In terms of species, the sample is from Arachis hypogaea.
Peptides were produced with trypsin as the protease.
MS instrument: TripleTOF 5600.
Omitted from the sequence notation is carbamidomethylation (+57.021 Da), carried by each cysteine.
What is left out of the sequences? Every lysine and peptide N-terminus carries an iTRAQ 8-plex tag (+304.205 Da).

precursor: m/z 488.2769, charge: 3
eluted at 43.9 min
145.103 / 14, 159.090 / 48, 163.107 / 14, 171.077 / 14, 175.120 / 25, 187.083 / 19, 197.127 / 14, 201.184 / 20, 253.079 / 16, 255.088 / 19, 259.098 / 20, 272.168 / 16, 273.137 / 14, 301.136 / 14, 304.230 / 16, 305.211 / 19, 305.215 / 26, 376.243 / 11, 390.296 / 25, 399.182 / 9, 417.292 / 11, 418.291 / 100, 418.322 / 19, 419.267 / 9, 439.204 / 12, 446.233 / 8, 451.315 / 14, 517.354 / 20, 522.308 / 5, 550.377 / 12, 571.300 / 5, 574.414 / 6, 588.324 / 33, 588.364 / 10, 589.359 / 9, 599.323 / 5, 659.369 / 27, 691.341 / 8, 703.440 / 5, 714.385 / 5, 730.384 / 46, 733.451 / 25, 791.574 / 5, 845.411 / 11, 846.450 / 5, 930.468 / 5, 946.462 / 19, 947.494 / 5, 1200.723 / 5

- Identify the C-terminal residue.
  R, arginine.

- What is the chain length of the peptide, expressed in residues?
  Residue count: 10.

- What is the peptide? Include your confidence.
  1. LVTDAANWLR: 0.99

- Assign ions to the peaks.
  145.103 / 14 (unknown), 159.090 / 48 (immonium W), 163.107 / 14 (unknown), 171.077 / 14 (unknown), 175.120 / 25 (y_1), 187.083 / 19 (unknown), 197.127 / 14 (unknown), 201.184 / 20 (unknown), 253.079 / 16 (unknown), 255.088 / 19 (unknown), 259.098 / 20 (unknown), 272.168 / 16 (unknown), 273.137 / 14 (unknown), 301.136 / 14 (unknown), 304.230 / 16 (unknown), 305.211 / 19 (cleaved tag), 305.215 / 26 (unknown), 376.243 / 11 (unknown), 390.296 / 25 (a_1), 399.182 / 9 (unknown), 417.292 / 11 (unknown), 418.291 / 100 (b_1), 418.322 / 19 (unknown), 419.267 / 9 (unknown), 439.204 / 12 (unknown), 446.233 / 8 (unknown), 451.315 / 14 (unknown), 517.354 / 20 (b_2), 522.308 / 5 (unknown), 550.377 / 12 (unknown), 571.300 / 5 (y_4-NH3), 574.414 / 6 (unknown), 588.324 / 33 (y_4), 588.364 / 10 (unknown), 589.359 / 9 (unknown), 599.323 / 5 (unknown), 659.369 / 27 (y_5), 691.341 / 8 (unknown), 703.440 / 5 (unknown), 714.385 / 5 (unknown), 730.384 / 46 (y_6), 733.451 / 25 (b_4), 791.574 / 5 (unknown), 845.411 / 11 (y_7), 846.450 / 5 (unknown), 930.468 / 5 (unknown), 946.462 / 19 (y_8), 947.494 / 5 (unknown), 1200.723 / 5 (unknown)